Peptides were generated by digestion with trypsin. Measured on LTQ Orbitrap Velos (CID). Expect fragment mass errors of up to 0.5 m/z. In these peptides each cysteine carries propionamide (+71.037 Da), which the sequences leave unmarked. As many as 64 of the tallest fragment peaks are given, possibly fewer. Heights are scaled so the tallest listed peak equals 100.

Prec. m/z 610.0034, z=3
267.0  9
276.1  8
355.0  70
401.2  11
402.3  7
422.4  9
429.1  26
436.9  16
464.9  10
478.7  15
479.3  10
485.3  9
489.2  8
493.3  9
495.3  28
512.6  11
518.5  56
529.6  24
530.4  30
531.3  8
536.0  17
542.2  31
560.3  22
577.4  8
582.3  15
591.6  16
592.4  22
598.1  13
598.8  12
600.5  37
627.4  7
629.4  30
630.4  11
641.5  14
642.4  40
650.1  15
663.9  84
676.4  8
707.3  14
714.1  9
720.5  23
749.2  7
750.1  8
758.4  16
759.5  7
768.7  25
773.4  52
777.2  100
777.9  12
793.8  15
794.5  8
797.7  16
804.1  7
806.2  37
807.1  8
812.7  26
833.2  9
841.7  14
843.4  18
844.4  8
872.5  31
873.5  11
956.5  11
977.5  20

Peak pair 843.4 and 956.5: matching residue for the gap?
The difference is 113.1, which corresponds to leucine or isoleucine (L/I), residue mass 113.1.

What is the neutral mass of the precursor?
1826.988 Da, from (m/z − 1.00728) × 3.

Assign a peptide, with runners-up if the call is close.
GFAPQKDVLNEVQALAK
Confidence: high, 99%

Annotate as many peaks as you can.
y_4 = 402.3 | y_5 = 530.4 | y_6 = 629.4 | y_7 = 758.4 | y_8 = 872.5 | y_8^2 = 436.9 | y_9^2 = 493.3 | y_14^2 = 777.2 | y_14^3 = 518.5 | y_15^2 = 812.7 | y_15^3 = 542.2 | b_3 = 276.1 | b_8 = 843.4 | b_8^2 = 422.4 | b_9 = 956.5 | b_9^2 = 478.7 | b_10^2 = 536.0 | b_12^2 = 650.1 | b_13^2 = 714.1 | b_14^2 = 749.2 | b_15^2 = 806.2 | b_16^2 = 841.7 | y_11^2 or b_11^2 = 600.5 | y_5 M+1 = 531.3 | y_6 M+1 = 630.4 | y_7 M+1 = 759.5 | b_8 M+1 = 844.4 | y_8 M+1 = 873.5